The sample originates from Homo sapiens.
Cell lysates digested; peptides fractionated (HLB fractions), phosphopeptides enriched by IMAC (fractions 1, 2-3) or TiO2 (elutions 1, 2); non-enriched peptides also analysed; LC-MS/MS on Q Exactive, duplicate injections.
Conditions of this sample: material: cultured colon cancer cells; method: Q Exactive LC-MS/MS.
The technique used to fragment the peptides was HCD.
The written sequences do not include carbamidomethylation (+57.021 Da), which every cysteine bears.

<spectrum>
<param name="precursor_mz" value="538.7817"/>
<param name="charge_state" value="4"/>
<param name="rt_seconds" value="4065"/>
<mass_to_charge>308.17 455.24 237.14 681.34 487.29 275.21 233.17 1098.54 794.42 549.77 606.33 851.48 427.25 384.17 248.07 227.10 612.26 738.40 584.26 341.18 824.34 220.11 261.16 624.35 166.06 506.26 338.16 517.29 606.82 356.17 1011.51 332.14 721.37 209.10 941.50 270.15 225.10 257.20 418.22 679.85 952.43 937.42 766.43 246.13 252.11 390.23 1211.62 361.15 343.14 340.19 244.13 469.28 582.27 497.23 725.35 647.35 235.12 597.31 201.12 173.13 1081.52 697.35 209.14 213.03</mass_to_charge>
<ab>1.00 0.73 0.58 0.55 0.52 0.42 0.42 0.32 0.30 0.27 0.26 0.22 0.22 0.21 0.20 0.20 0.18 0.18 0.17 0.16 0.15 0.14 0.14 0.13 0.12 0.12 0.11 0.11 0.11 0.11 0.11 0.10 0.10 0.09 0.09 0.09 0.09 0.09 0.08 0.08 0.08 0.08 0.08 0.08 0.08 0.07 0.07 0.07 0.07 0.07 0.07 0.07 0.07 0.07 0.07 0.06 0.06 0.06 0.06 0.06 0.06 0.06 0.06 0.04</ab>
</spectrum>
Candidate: VHAFPELFLSCLNHPDKK
Confidence in the match: 99%
Chemical formula: C99H150N26O26S
Calculated mass: 2151.0935 Da
Precursor error: +1.9 ppm
Backbone bonds with an ion: 14 of 17
From protein: Ataxin-10 (ATXN10, Q9UBB4)
Measured neutral mass: 2151.098 Da
Fragment annotation:
| m/z | ion |
|---|---|
| 275.21 | y(2) |
| 390.23 | y(3) |
| 487.29 | y(4) |
| 624.35 | y(5) |
| 738.40 | y(6) |
| 851.48 | y(7) |
| 1011.51 | y(8) |
| 506.26 | y(8) 2+ |
| 1098.54 | y(9) |
| 549.77 | y(9) 2+ |
| 1211.62 | y(10) |
| 679.85 | y(11) 2+ |
| 237.14 | b(2) |
| 308.17 | b(3) |
| 455.24 | b(4) |
| 681.34 | b(6) |
| 794.42 | b(7) |
| 941.50 | b(8) |
| 257.20 | y(2)-H2O |
| 469.28 | y(4)-H2O |
| 721.37 | y(6)-NH3 |
| 1081.52 | y(9)-NH3 |
| 597.31 | y(10)-H2O 2+ |
| 209.14 | a(2) |
| 427.25 | a(4) |
| 766.43 | a(7) |
| 173.13 | internal LS-CO |
| 201.12 | internal LS |
| 209.10 | internal HA |
| 227.10 | internal PE |
| 233.17 | internal LF-CO |
| 235.12 | internal HP |
| 244.13 | internal DK |
| 248.07 | internal SC |
| 252.11 | internal NH |
| 261.16 | internal LF |
| 340.19 | internal PEL |
| 341.18 | internal PDK |
| 343.14 | internal LSC-H2O |
| 356.17 | internal HAF |
| 361.15 | internal LSC |